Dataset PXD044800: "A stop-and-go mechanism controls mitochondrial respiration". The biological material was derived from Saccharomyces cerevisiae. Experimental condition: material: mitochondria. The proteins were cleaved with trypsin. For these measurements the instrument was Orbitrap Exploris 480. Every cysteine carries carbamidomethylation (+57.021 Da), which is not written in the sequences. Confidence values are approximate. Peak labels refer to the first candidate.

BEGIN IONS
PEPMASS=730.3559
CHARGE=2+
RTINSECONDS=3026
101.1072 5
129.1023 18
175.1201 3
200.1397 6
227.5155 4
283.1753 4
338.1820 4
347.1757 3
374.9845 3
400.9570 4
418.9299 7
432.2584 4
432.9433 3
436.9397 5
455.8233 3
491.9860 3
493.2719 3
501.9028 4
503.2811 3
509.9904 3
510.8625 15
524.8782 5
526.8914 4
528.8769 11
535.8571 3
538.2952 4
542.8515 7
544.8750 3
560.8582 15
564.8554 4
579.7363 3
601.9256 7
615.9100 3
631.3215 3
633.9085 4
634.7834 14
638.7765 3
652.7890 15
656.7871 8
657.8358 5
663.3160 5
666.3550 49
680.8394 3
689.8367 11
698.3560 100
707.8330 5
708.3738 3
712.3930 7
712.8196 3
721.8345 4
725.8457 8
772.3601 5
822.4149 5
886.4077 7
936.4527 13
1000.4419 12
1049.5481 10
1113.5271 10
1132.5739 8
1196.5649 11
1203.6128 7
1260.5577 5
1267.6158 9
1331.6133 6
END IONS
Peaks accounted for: 175.1201 (y1 +R), 338.1820 (y2 +Y), 538.2952 (y4 +SL), 772.3601 (y6 +SM[Oxidation]), 886.4077 (y7 +N), 1000.4419 (y8 +N), 1113.5271 (y9 +L), 1260.5577 (y10 +M[Oxidation]), 1331.6133 (y11 +A), 200.1397 (b2 +KA), 347.1757 (b3 +M[Oxidation]), 822.4149 (y7-CH4SO), 936.4527 (y8-CH4SO), 1196.5649 (y10-CH4SO), 1267.6158 (y11-CH4SO), 283.1753 (b3-CH4SO), 634.7834 (b11-NH3(2+)), 101.1072 (a1), 698.3560 (parent-CH4SO(2+)), 721.8345 (parent-NH3(2+))
Proposed sequence: KAM[Oxidation]LNNSM[Oxidation]SLYR
Confidence: very high, 99%
Mods: oxidation on M3 and oxidation on M8
Calculated mass: 1458.6959 Da
Mass error: +0.9 ppm
Matched intensity: 43%
Bonds covered: 9 of 11
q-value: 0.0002